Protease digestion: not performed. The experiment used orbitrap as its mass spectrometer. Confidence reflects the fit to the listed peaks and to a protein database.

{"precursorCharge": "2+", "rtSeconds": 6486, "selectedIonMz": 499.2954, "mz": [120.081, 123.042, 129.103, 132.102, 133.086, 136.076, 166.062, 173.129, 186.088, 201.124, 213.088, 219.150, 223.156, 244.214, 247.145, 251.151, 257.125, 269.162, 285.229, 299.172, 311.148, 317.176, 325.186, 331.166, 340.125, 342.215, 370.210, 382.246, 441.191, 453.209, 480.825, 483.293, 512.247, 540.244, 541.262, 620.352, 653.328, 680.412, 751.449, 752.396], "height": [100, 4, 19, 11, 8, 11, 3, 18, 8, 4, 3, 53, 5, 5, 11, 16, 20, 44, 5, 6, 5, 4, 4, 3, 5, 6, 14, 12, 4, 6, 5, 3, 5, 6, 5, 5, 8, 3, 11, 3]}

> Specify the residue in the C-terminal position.
L/I = leucine or isoleucine.

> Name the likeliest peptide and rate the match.
FVANAIIHL (prob. 99%)

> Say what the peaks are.
120.081 [F immonium], 132.102 [y(1)], 186.088 [int(AN)], 219.150 [a(2)], 247.145 [b(2)], 251.151 [y(2)-H2O], 257.125 [int(ANA)], 269.162 [y(2)], 299.172 [int(NAI)], 370.210 [int(ANAI)], 382.246 [y(3)], 680.412 [y(6)], 751.449 [y(7)]

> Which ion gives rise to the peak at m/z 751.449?
Peak m/z 751.449 -> y(7): the last 7 residues (ANAIIHL), charge 1+.

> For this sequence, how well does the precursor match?
That is an error of +0.6 ppm, since the calculated m/z is 499.2951.

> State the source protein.
CAMPATH-1 antigen (CD52, P31358), residues 49 to 57.